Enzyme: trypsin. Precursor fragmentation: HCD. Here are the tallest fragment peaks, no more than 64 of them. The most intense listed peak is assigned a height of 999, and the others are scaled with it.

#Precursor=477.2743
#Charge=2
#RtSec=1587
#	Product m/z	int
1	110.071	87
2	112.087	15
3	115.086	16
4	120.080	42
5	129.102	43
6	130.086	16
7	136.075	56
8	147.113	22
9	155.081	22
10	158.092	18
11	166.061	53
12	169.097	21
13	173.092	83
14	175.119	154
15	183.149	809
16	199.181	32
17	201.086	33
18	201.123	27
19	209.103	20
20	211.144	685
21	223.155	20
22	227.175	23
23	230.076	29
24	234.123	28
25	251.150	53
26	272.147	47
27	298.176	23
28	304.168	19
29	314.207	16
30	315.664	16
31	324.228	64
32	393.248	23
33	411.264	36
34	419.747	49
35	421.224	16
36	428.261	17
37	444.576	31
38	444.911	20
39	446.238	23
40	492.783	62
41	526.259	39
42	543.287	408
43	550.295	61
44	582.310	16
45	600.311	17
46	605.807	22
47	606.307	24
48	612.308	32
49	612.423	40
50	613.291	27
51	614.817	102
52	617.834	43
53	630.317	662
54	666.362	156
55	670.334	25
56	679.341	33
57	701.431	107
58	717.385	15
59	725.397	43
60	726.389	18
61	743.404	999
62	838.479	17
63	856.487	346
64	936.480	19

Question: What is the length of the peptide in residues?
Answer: 9 residues.

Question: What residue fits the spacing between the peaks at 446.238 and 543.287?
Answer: Delta = 97.049; match: proline (P) (residue mass 97.053).

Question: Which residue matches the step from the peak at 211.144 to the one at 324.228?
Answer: The peaks are 113.084 apart, matching leucine or isoleucine (L/I) with residue mass 113.084.

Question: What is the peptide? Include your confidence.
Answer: PLISPAAER (prob. 99%)

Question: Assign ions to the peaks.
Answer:
- imm R-NH3, 112.087
- y1-NH3, 158.092
- internal PA, 169.097
- internal AE-CO, 173.092
- y1, 175.119
- a2, 183.149
- internal LI-CO, 199.181
- internal AE, 201.086
- internal IS, 201.123
- b2, 211.144
- internal LI, 227.175
- y5^2, 272.147
- internal ISP, 298.176
- internal LIS, 314.207
- y6^2, 315.664
- b3, 324.228
- b4-H2O, 393.248
- b4, 411.264
- y4, 446.238
- y5-NH3, 526.259
- y5, 543.287
- y6-H2O, 612.308
- y6-NH3, 613.291
- y6, 630.317
- y7-H2O, 725.397
- y7, 743.404
- y8-H2O, 838.479
- y8, 856.487

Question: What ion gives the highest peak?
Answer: Peak m/z 743.404 -> y7: the last 7 residues (ISPAAER), charge 1+.